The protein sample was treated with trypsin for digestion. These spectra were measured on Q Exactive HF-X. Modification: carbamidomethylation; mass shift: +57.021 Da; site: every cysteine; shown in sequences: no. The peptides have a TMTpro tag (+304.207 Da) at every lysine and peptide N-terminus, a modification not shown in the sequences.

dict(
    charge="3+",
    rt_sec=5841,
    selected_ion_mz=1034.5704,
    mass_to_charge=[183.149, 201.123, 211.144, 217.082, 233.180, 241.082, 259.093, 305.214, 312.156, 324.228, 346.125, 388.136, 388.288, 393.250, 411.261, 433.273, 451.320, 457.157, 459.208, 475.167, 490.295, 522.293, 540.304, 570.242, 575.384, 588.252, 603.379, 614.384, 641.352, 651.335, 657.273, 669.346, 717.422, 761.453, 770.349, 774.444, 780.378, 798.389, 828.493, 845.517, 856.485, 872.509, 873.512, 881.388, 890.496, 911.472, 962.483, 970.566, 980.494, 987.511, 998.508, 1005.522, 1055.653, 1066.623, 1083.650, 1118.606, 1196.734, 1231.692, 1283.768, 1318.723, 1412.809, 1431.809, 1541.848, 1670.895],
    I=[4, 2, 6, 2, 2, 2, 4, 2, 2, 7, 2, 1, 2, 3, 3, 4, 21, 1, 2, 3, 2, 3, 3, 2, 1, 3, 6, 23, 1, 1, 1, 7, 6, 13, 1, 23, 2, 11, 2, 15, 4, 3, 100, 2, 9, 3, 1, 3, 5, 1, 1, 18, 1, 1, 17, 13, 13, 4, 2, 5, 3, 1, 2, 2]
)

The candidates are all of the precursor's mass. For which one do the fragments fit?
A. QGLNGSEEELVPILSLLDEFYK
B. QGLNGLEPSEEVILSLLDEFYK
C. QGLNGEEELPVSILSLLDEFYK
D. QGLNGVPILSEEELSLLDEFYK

D - QGLNGVPILSEEELSLLDEFYK. Tally of matched b and y ions: 15 for A, 15 for B, 15 for C and 22 for D.

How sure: near certain
Fragment assignments:
int(PI-CO): 183.149
int(LS): 201.123
int(PI): 211.144
int(SE): 217.082
int(EE-H2O): 241.082
int(EE): 259.093
intact tag: 305.214
int(PIL): 324.228
int(SEE): 346.125
int(EEE): 388.136
int(PILS): 411.261
b1: 433.273
y1: 451.320
int(LSEE): 459.208
int(SEEE): 475.167
b2: 490.295
int(PILSE): 540.304
a3: 575.384
b3: 603.379
y2: 614.384
int(PILSEE): 669.346
b4: 717.422
y3: 761.453
b5: 774.444
a6: 845.517
b6-NH3: 856.485
b6: 873.512
y4: 890.496
b7: 970.566
y5-H2O: 987.511
y5: 1005.522
a8: 1055.653
b8-NH3: 1066.623
b8: 1083.650
y6: 1118.606
b9: 1196.734
y7: 1231.692
b10: 1283.768
y8: 1318.723
b11: 1412.809
y9: 1431.809
b12: 1541.848
b13: 1670.895